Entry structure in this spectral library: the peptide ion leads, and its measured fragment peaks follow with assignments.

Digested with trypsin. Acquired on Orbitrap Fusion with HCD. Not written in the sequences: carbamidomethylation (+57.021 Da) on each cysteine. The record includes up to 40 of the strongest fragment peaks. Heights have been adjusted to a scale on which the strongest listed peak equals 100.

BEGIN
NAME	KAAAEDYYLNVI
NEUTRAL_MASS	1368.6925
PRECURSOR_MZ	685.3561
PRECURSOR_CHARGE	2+
129.10|9
132.10|7 <y1>
133.09|7
136.08|38 <imm. Y>
149.04|7
167.06|11
173.49|6
173.50|9
186.12|16
214.12|13 <internal AAA>
221.08|17
225.04|25
228.13|17
231.17|15 <y2>
239.09|34
282.18|8
285.01|12
295.10|6
299.06|18
341.02|15
355.07|70
357.07|11
359.03|100
361.03|15
395.27|5
418.99|8
429.09|89
431.09|24
471.26|8 <b5>
516.19|5
586.28|9 <b6>
619.80|5 <b11²⁺>
645.84|5
749.35|35 <b7>
884.41|6 <a8>
912.41|73 <b8>
1019.55|5
1025.49|35 <b9>
1122.51|12 <b10-NH3>
1139.53|51 <b10>
END
Probability correct: 99%

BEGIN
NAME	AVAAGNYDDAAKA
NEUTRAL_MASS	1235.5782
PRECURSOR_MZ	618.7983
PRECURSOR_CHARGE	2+
115.09|13 <internal AA-CO>
127.04|6
129.10|36
136.08|12 <imm. Y>
143.08|14 <internal AA>
143.12|100 <a2>
147.11|5
171.11|91 <b2>
173.49|42
175.12|4
197.13|9
200.14|5 <y2-H2O>
218.15|12 <y2>
242.15|52 <b3>
258.11|6 <internal DAA>
258.12|8
285.19|6
303.18|5
328.98|6
360.22|11 <y4>
391.16|14
475.25|10 <y5>
500.21|4
590.28|20 <y6>
636.23|6
690.24|6
703.37|9
707.26|6
753.34|17 <y7>
761.28|10
778.30|4
832.31|6
849.34|5
867.38|13 <y8>
907.38|6 <y9-NH3>
924.41|60 <y9>
977.43|4 <y10-H2O>
978.43|5 <y10-H2O isotope>
995.44|43 <y10>
1066.48|58 <y11>
END
Probability correct: 99%